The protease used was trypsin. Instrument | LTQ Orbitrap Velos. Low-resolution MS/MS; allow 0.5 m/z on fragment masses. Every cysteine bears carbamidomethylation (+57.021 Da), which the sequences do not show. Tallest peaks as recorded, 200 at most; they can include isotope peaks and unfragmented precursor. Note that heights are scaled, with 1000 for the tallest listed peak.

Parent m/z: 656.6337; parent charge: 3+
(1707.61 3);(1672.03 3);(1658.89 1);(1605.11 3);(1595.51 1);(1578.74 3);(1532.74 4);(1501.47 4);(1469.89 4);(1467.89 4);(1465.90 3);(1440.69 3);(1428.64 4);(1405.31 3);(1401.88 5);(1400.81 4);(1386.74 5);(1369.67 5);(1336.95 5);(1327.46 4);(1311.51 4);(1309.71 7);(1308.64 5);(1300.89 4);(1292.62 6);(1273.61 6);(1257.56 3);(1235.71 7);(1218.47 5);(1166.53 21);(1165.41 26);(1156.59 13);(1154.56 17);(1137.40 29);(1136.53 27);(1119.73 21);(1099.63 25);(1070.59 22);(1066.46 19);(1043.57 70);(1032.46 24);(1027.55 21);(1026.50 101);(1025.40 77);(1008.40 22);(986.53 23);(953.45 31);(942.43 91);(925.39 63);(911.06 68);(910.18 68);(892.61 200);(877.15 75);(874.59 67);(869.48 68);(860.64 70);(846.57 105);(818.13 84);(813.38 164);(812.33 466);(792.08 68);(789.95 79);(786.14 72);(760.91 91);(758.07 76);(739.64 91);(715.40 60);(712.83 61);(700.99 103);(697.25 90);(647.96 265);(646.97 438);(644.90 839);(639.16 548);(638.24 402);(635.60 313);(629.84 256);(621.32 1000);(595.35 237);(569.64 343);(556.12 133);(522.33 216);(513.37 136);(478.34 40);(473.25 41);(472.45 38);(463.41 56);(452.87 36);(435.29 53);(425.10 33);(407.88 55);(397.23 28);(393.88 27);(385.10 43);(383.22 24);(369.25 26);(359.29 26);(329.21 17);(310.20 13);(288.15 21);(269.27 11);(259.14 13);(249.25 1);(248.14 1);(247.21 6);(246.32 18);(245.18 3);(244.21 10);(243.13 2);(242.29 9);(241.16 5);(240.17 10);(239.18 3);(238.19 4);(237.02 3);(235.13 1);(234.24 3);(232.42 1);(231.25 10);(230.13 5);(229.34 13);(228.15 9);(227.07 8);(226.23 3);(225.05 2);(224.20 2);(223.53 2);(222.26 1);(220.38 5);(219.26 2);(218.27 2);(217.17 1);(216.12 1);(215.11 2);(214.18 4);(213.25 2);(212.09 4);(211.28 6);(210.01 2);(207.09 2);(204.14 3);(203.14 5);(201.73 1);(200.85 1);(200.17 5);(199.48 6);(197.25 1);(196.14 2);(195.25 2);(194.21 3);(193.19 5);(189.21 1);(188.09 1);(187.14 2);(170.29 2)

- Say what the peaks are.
  288.15 y2, 407.88 b12^2, 435.29 y3, 513.37 b14-H2O^2, 522.33 b14^2, 569.64 b15-H2O^2, 697.25 y5, 712.83 y12^2, 715.40 b11, 760.91 y14-H2O^2, 812.33 y6, 813.38 y6 iso1, 818.13 y16-H2O^2, 846.57 y17-H2O^2, 942.43 b13, 1008.40 y8-H2O, 1025.40 b14-H2O, 1026.50 y8, 1027.55 y8 iso1, 1043.57 b14, 1136.53 y9-H2O

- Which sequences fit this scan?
  SGGGGGGGGGNVQTIDDFM[Oxidation]LR
Probability: 0.99

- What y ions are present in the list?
  y2, y3, y5, y6, y8 and y12.

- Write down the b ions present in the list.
  b11, b12, b13 and b14.

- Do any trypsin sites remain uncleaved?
  No.